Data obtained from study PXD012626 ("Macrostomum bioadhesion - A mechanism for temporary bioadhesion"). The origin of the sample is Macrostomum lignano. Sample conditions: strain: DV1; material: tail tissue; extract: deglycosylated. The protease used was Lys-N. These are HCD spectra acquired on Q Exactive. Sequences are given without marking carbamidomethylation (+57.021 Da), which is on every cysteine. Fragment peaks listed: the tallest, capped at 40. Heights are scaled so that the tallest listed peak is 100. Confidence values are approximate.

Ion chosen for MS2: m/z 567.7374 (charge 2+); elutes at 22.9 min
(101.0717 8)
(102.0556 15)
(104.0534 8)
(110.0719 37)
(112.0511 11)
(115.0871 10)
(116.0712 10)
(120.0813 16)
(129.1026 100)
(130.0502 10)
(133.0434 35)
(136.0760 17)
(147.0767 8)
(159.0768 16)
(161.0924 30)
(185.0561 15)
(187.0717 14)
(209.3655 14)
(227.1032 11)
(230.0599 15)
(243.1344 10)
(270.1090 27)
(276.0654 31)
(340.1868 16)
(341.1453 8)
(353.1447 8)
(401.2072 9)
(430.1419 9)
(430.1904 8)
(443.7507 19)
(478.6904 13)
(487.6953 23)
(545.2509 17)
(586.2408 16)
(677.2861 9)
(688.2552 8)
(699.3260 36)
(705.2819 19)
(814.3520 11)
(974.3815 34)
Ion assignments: 161.0924 is y2, 430.1904 is y5, 276.0654 is b2, 545.2509 is b4, 705.2819 is b5, 353.1447 is b5^2, 974.3815 is b8, 487.6953 is b8^2, 688.2552 is b5-NH3, 478.6904 is b8-H2O^2, 133.0434 is a1, 677.2861 is a5, 270.1090 is internal PGD, 341.1453 is internal PGDA, 430.1419 is internal CPGD
Assignment: CDLRCPGDAA - likely
Measured neutral mass: 1133.460 Da